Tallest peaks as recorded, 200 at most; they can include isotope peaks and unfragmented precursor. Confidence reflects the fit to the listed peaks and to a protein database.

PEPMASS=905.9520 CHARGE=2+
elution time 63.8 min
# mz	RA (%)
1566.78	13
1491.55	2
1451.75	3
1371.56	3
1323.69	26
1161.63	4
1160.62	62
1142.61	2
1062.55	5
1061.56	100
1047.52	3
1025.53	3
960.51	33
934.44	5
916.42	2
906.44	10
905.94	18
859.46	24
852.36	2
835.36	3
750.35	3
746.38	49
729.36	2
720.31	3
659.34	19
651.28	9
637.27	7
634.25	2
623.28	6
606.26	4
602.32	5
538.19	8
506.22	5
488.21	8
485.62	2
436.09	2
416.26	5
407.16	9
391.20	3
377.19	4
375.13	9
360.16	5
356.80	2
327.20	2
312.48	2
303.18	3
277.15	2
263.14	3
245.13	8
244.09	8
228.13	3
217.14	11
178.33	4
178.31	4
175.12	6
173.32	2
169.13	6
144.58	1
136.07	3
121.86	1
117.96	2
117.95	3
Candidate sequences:
  IMDQYVTTLSGGELQR: 99%
PTMs: none
Calculated monoisotopic mass: 1809.8931 Da
Precursor mass error: -2.0 ppm
Matched intensity: 81%
Bond coverage: 13 of 15
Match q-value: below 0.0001
Measured neutral mass: 1809.889 Da
Specificity: one end was not made by the enzyme
Fragment ions: 1061.56 y10, 1160.62 y11, 746.38 y7, 960.51 y9, 1323.69 y12, 859.46 y8, 659.34 y6, 1566.78 y14, 217.14 a2, 375.13 internal MDQ, 407.16 internal DQY, 651.28 b5, 538.19 internal MDQY, 245.13 b2, 488.21 b4, 244.09 internal DQ, 623.28 a5, 175.12 y1, 360.16 b3, 934.44 b8-H2O, 602.32 y5, 1062.55 y10 isotope, 416.26 y3, 1161.63 y11 isotope, 1451.75 y13, 750.35 b6, 1047.52 b9-H2O, 263.14 internal YV, 391.20 internal QYV, 136.07 immonium Y, 303.18 y2, 634.25 b5-NH3, 1142.61 y11-H2O

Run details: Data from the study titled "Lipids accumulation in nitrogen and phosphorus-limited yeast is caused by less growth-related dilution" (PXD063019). Species listed for the study: Yarrowia lipolytica and Rhodotorula toruloides. Conditions of this sample: strain: IFO0880; material: cells; method: label-free data-dependent acquisition, Orbitrap Fusion Lumos. The proteins had been digested by trypsin. The fragmentation method was HCD.